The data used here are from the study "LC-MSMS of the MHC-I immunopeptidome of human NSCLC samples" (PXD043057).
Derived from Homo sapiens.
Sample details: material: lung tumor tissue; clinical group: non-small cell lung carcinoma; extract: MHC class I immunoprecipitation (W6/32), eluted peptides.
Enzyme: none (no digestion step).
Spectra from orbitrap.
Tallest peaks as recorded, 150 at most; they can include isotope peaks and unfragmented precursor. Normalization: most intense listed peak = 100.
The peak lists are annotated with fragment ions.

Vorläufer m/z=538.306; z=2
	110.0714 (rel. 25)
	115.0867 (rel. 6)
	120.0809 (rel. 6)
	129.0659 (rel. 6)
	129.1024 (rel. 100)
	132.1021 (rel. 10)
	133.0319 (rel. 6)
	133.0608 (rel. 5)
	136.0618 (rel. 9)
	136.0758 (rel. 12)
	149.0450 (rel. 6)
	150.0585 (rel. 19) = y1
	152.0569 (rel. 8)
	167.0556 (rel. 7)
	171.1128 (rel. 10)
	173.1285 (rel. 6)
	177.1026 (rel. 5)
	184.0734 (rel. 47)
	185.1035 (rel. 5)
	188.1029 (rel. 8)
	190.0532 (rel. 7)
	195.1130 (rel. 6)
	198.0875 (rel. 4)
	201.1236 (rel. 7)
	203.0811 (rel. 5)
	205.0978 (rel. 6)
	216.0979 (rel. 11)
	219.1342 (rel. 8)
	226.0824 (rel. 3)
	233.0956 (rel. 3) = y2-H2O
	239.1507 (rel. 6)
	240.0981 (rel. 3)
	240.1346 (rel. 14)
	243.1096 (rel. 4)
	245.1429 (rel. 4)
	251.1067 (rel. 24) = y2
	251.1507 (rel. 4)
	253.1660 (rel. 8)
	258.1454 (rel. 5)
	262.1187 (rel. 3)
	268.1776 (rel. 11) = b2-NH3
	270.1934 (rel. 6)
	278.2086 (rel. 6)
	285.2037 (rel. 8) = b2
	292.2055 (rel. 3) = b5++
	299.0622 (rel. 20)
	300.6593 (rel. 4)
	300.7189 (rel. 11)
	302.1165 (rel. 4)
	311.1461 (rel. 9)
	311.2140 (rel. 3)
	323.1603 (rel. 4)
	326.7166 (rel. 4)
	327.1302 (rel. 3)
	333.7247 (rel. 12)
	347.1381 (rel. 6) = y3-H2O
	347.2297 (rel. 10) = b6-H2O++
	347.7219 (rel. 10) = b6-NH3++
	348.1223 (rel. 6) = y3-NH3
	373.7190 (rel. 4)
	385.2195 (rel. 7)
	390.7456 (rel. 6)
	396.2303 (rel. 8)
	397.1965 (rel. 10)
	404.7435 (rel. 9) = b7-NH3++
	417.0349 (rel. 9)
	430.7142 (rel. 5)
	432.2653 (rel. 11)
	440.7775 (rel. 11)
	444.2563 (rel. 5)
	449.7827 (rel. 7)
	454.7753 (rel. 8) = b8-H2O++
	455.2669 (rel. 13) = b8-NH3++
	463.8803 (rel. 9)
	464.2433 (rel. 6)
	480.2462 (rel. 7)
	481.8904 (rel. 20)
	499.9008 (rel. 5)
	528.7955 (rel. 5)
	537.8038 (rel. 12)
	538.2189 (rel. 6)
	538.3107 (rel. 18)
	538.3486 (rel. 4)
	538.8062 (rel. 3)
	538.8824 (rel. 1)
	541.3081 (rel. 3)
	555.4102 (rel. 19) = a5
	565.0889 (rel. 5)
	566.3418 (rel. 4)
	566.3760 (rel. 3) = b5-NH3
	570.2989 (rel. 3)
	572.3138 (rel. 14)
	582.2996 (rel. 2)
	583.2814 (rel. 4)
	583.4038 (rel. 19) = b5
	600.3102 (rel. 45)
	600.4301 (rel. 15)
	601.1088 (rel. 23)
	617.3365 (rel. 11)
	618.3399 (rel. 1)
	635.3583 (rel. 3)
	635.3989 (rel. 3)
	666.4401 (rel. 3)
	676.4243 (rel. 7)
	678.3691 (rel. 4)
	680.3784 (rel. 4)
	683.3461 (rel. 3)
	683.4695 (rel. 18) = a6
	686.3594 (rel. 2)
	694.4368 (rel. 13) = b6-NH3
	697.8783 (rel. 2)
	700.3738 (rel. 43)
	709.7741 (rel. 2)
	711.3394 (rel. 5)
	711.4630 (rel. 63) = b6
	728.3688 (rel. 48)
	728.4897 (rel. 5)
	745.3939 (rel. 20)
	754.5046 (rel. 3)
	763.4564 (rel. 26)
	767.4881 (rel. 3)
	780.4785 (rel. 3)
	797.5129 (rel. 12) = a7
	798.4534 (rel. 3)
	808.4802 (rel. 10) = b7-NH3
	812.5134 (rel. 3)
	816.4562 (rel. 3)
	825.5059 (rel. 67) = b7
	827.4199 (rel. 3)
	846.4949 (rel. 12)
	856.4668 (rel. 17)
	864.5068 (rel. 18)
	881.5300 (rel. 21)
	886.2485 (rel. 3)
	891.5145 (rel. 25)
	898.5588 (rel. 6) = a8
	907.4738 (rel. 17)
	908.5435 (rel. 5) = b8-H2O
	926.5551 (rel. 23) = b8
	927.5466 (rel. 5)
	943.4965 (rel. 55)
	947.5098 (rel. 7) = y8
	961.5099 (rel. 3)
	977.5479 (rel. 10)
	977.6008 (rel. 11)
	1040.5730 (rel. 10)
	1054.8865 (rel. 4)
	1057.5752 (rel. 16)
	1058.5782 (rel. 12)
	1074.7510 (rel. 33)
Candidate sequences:
1. KRKGLQNTM - firm
Mods: none | Elemental formula: C44H82N16O13S | Theoretical neutral mass: 1074.5968 Da | Intensity explained: 24% | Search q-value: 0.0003 | Protein match: WD repeat-containing protein 36 (WDR36, Q8NI36) | Residues: 373-381 | Protein's organism: Homo sapiens